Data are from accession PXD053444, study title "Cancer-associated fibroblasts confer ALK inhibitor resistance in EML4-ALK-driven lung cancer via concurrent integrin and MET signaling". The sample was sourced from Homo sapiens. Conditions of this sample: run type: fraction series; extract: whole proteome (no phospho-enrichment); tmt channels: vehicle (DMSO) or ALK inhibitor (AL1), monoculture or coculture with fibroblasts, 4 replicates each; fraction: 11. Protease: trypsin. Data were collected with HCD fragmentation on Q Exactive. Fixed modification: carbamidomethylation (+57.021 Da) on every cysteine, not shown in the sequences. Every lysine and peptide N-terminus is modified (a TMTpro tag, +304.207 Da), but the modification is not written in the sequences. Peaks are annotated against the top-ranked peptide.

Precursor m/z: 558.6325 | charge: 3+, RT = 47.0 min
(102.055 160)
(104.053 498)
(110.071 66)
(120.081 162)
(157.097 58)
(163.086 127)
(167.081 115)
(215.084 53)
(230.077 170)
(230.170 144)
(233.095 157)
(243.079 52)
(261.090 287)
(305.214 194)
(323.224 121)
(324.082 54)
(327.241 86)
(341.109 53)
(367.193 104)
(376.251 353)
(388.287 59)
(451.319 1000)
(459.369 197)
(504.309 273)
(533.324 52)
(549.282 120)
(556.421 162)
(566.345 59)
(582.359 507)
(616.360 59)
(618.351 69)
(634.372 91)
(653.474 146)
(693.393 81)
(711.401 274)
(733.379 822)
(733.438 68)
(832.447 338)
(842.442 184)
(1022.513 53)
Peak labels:
imm(E)	102.055
imm(M)	104.053
int(ND)	230.077
int(ME-CO)	233.095
int(ME-H2O)	243.079
int(ME)	261.090
tag ion	305.214
b1	376.251
y1	451.319
b2	504.309
y2	582.359
b3	618.351
y3-H2O	693.393
y3	711.401
b4	733.379
b5	832.447
y4	842.442
Rank 1: AQNDVMEMK
Match probability: 0.99
Competing matches: -
Mods: only the fixed ones; Calculated mass: 1672.8774 Da; Share of listed intensity explained: 71%; Neutral mass: 1672.876 Da